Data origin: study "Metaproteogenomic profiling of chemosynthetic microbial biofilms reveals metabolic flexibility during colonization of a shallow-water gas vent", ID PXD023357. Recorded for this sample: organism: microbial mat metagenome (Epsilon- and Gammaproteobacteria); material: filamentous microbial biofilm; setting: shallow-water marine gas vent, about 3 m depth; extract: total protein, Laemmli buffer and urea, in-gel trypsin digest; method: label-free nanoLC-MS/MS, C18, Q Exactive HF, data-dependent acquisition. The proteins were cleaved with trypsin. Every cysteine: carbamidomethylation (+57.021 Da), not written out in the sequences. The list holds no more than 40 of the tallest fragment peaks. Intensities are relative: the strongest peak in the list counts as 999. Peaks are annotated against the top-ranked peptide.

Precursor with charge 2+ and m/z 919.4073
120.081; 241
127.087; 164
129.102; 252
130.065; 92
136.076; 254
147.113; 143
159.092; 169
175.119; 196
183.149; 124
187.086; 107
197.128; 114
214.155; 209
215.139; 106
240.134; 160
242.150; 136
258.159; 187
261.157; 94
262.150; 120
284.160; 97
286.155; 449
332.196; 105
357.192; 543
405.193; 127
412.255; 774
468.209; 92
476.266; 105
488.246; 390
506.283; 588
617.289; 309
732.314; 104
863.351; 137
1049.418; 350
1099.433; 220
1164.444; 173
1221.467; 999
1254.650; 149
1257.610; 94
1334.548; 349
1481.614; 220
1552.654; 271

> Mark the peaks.
y1 175.119; y2 262.150; y4 488.246; y5 617.289; y6 732.314; y7 863.351; y9 1049.418; y10 1164.444; y11 1221.467; y12 1334.548; y13 1481.614; y14 1552.654; b2 286.155; b3 357.192; a2 258.159; int FL 261.157; int AFL 332.196; int WAF 405.193; immonium F 120.081; immonium W 159.092

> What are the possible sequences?
VWAFLGDGEMDEPESR [very high, 99%]

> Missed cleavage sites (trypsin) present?
No.

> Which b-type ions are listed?
b2 and b3.

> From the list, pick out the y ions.
y1, y2, y4, y5, y6, y7, y9, y10, y11, y12, y13 and y14.